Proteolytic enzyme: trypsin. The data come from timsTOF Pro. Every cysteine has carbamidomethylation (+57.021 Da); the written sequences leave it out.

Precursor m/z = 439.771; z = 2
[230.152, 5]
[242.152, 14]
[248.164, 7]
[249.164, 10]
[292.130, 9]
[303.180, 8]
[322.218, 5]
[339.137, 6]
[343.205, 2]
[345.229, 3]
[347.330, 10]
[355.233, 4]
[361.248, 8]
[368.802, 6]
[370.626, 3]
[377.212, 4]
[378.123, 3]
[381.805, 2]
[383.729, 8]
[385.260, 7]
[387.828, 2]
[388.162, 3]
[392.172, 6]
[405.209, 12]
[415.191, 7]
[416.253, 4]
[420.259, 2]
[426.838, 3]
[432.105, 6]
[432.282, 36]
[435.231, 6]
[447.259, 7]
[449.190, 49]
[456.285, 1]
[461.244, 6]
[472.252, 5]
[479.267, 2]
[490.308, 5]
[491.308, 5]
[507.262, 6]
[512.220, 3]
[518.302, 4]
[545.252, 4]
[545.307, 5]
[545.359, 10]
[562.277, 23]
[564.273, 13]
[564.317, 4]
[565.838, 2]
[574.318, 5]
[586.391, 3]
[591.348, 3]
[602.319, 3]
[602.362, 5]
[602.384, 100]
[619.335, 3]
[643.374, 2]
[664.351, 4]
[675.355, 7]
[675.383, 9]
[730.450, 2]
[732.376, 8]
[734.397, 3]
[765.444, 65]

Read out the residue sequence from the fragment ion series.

The precursor, m/z 439.771 with charge state 2+, has neutral mass 877.527 Da.

The y-ion series, read from the C-terminus, with a start of 19.018 (water plus a proton):
y2 248.164: +229.146 = a gap, perhaps K + T
y3 361.248: +113.084 = L/I
y4 432.282: +71.034 = A
y5 545.359: +113.077 = L/I
y6 602.384: +57.025 = G
y7 765.444: +163.060 = Y
MH+ - last y ion: 113.09 = L/I

For the b series, read from the N-terminus and start from a proton (1.007):
b 447.259: +446.252 = a stretch of undetermined residues
b 518.302: +71.043 = A
What remains between the final b ion and the whole peptide (MH+, less water)? 342.22 = a stretch of undetermined residues

The steps fix LYGLAL{229.146}, where a mass stands for residues that they leave open. L is written for L/I.

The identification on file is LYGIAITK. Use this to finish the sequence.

229.146: TK, 229.143 by calculation
The peptide's calculated mass is 877.527 Da.

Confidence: 0.99
Fragment annotation: 248.16 = y2; 361.25 = y3; 432.28 = y4; 545.36 = y5; 602.38 = y6; 765.44 = y7; 447.26 = b4; 518.30 = b5; 230.15 = y2-H2O; 249.16 = a2; 242.15 = internal-GIA; 355.23 = internal-GIAI